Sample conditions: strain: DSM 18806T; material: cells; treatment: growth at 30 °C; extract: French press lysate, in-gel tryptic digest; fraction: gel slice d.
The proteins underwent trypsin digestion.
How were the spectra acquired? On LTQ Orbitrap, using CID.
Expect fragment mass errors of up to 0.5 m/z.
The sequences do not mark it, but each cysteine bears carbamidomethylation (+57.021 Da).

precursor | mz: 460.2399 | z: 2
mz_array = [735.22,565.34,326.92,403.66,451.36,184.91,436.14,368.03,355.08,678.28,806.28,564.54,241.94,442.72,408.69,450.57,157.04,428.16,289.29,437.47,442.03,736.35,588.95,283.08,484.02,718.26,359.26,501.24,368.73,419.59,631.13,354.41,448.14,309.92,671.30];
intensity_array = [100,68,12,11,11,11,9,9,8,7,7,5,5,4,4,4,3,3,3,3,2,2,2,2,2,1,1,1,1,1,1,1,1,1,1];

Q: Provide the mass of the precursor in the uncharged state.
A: 918.465 Da; that is (m/z − 1.00728) times 2.

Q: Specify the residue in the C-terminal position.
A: Arginine, symbol R.

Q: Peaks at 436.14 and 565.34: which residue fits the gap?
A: The distance between the peaks is 129.20, which fits the residue mass of glutamate (E), 129.04.

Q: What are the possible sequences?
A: LAGIEM(ox)NR (prob. 99%)

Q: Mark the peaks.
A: 184.91 -> b2 | 241.94 -> b3 | 289.29 -> y2 | 355.08 -> b4 | 368.03 -> y6^2+ | 403.66 -> y7^2+ | 436.14 -> y3 | 451.36 -> p-H2O^2+ | 565.34 -> y4 | 678.28 -> y5 | 735.22 -> y6 | 736.35 -> y6 iso1 | 806.28 -> y7

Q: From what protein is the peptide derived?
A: Large ribosomal subunit protein bL20 (rplT, A0A2T5IQY7), residues 85 to 92.

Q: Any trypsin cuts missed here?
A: No, none.

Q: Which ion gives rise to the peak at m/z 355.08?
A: That peak, m/z 355.08, is b4: the first 4 residues (LAGI), charge 1+.

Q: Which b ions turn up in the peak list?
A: b2, b3 and b4.